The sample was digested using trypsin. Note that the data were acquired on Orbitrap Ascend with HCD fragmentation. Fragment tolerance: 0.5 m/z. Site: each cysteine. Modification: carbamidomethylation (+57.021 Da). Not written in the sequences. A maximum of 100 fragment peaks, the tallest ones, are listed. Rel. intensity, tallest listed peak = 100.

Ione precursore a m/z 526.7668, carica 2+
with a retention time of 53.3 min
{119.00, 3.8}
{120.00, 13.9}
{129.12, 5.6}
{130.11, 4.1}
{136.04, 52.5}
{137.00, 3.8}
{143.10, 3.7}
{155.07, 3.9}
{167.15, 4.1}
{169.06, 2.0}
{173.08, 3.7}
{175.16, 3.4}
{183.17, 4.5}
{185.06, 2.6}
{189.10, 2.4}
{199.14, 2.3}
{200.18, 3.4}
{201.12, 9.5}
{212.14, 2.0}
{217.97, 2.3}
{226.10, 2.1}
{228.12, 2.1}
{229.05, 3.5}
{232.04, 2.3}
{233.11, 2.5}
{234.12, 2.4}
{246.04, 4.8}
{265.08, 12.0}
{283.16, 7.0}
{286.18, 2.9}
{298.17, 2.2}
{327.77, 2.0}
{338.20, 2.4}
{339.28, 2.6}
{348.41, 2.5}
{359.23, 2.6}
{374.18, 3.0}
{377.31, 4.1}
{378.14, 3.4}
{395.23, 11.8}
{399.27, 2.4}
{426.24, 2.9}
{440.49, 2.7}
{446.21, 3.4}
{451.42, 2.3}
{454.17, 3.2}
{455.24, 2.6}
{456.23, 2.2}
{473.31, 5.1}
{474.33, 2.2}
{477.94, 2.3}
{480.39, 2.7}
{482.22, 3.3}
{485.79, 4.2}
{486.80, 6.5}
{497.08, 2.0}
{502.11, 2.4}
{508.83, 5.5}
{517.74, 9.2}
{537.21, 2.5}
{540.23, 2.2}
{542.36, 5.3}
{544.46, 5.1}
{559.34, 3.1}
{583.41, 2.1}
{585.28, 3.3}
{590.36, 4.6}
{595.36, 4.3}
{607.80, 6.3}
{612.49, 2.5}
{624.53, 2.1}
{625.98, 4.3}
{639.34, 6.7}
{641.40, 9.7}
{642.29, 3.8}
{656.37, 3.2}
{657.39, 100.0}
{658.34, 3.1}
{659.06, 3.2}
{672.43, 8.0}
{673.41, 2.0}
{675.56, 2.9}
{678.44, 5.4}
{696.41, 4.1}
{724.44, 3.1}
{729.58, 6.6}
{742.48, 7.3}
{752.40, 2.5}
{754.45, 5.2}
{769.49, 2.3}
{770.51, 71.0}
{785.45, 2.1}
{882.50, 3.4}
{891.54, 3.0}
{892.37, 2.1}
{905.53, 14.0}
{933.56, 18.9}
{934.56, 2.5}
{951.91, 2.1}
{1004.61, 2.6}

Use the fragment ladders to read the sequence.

The precursor is at m/z 526.7668, its charge is 2+, and its neutral mass is 1051.519 Da.

b ions, from the N-terminus, starting at a proton (1.007):
b? 395.23: +394.22 = an unassigned stretch
b? 542.36: +147.13 = F
b? 657.39: +115.03 = D
b? 770.51: +113.12 = L/I
b? 933.56: +163.05 = Y
Remaining mass between the last b ion and MH+ - H2O: 100.96 = T

So far the sequence reads {394.22}FDLYT, with masses in place of the unread parts. I and L are not distinguished.

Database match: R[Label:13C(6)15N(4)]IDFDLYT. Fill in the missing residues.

The gap of 394.22 is R[Label:13C(6)15N(4)]ID, calculated 394.220.
The whole peptide comes to 1051.521 Da, against 1051.519 measured.

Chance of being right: 99%
Peak labels:
immonium Y	136.04
y2-H2O	265.08
y2	283.16
b3-H2O	377.31
b3	395.23
precursor-H2O^2+	517.74
b4	542.36
b5-H2O	639.34
b5	657.39
b6	770.51
a7	905.53
b7	933.56
b7 isotope	934.56